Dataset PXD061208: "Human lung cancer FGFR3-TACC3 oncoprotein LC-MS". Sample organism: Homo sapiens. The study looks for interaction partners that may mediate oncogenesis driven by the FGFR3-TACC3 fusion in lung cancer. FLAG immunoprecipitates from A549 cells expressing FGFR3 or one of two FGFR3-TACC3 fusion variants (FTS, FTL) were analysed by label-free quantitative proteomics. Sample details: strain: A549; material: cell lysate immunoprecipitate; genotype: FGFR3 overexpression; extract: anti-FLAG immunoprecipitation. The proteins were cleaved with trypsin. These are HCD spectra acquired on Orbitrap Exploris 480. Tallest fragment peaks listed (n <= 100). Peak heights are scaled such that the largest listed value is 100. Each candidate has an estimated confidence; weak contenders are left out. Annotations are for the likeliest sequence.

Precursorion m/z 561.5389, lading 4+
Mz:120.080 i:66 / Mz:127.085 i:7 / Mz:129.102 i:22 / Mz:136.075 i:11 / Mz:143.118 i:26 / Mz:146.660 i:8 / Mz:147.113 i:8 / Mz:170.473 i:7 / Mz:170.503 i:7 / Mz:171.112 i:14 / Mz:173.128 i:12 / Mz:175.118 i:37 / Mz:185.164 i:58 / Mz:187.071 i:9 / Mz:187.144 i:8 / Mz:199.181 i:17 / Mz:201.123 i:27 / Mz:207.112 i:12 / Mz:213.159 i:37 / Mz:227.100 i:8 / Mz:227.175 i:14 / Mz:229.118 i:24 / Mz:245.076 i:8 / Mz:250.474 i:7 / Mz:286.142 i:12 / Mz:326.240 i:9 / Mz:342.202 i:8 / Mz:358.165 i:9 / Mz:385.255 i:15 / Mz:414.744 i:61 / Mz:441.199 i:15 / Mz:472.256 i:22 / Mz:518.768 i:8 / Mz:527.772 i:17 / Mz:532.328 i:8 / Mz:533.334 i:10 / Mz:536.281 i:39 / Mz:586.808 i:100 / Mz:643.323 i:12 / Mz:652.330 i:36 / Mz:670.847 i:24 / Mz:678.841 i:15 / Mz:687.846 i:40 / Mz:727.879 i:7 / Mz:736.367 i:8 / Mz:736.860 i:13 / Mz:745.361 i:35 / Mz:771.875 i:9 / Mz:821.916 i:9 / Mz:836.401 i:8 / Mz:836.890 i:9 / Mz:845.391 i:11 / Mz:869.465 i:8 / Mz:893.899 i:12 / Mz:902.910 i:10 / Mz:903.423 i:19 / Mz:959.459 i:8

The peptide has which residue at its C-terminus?
Arginine, i.e. R.

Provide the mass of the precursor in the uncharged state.
2242.126 Da, from (m/z − 1.00728) × 4.

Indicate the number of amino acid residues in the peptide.
Peptide length = 20 residues.

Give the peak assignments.
175.118 (y1 +R); 414.744 (y7(2+)); 472.256 (y8(2+) +D); 536.281 (y9(2+) +Q); 586.808 (y10(2+) +T); 652.330 (y11(2+) +M); 687.846 (y12(2+) +A); 745.361 (y13(2+) +D); 845.391 (y15(2+) +EA); 902.910 (y16(2+) +D); 959.459 (y17(2+) +L); 213.159 (b2 +LV); 326.240 (b3 +I); 869.465 (b8); 527.772 (y9-NH3(2+)); 643.323 (y11-H2O(2+)); 678.841 (y12-H2O(2+)); 736.367 (y13-H2O(2+)); 736.860 (y13-NH3(2+)); 771.875 (y14-H2O(2+)); 836.401 (y15-H2O(2+)); 836.890 (y15-NH3(2+)); 893.899 (y16-H2O(2+)); 185.164 (a2); 187.071 (internal AD); 199.181 (internal IL-CO); 201.123 (internal LD-CO); 227.175 (internal IL); 229.118 (internal LD); 245.076 (internal DE); 342.202 (internal ILD)

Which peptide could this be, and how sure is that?
  LVILDEADAMTQDAQNALRR, secure, 99%